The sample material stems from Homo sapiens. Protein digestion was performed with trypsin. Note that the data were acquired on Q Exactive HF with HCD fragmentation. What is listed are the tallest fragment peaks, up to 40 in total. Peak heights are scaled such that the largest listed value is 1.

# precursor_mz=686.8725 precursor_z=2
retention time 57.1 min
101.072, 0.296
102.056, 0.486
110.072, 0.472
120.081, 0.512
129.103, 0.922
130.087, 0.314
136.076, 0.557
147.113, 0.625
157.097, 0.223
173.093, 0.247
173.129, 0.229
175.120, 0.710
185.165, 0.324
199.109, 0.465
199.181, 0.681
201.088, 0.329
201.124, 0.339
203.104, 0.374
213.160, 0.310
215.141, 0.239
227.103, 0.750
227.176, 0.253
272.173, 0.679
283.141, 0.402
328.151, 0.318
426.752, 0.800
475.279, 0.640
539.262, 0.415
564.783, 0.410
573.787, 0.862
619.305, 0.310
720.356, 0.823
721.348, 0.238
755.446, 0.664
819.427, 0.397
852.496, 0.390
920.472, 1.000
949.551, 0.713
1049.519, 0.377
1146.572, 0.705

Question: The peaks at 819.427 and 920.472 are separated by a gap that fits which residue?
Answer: The spacing of 101.045 matches threonine (T), whose residue mass is 101.048.

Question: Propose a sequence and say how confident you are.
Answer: LLPETVTIDSER
Reliability: very high, 99%
Also possible: nothing close

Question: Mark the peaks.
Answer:
175.120,y_1
619.305,y_5
720.356,y_6
819.427,y_7
920.472,y_8
1049.519,y_9
1146.572,y_10
573.787,y_10²⁺
227.176,b_2
564.783,y_10-H2O²⁺
199.181,a_2
328.151,int PET
102.056,E immonium

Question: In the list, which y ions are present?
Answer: y1, y5, y6, y7, y8, y9 and y10.